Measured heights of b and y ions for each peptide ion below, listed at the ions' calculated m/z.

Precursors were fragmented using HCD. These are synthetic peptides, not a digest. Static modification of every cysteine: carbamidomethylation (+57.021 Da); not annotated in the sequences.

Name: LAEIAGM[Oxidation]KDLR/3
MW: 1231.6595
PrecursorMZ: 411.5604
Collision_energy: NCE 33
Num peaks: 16
175.119 12 y1
185.128 22 b2
288.203 100 y2
314.171 13 b3
339.684 3 y5^2
368.195 9 y6^2
403.230 9 y3
403.713 18 y7^2
460.255 11 y8^2
524.776 7 y9^2
531.325 10 y4
560.295 12 y10^2
678.360 3 y5
735.382 18 y6
806.419 26 y7
919.503 5 y8

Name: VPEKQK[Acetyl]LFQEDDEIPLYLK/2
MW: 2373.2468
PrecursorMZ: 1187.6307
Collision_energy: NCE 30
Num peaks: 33
147.113 4 y1
197.128 4 b2
260.197 10 y2
326.171 6 b3
423.260 22 y3
454.266 11 b4
536.344 4 y4
582.325 11 b5
633.397 100 y5
746.481 9 y6
750.372 2 b12^2
752.430 19 b6
814.894 8 b13^2
865.514 22 b7
871.436 2 b14^2
875.524 7 y7
919.962 1 b15^2
990.551 5 y8
1012.583 11 b8
1025.049 7 y16^2
1105.578 8 y9
1138.096 12 y18^2
1140.641 6 b9
1234.620 8 y10
1269.684 2 b10
1362.679 6 y11
1384.711 2 b11
1499.738 2 b12
1509.747 13 y12
1622.831 7 y13
1628.780 5 b13
1741.864 11 b14
1792.937 4 y14

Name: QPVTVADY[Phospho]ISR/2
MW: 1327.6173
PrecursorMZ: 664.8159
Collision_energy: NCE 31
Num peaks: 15
175.119 9 y1
226.119 2 b2
262.151 6 y2
325.187 4 b3
375.235 3 y3
402.668 2 y6^2
452.202 2 y7^2
502.726 2 y8^2
600.787 2 y10^2
618.265 17 y4
733.292 22 y5
804.329 100 y6
903.397 29 y7
1004.445 26 y8
1103.513 19 y9

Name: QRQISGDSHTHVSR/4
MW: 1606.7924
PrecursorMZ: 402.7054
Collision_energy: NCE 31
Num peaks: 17
175.119 42 y1
207.116 16 b3^2
262.151 31 y2
285.167 28 b2
300.167 12 y5^2
361.219 42 y3
361.504 16 y10^3
368.696 41 y6^2
393.199 19 b7^2
412.212 48 y7^2
413.226 99 b3
469.726 20 y8^2
498.236 95 y9^2
526.310 23 b4
541.752 97 y10^2
599.326 100 y5
736.385 15 y6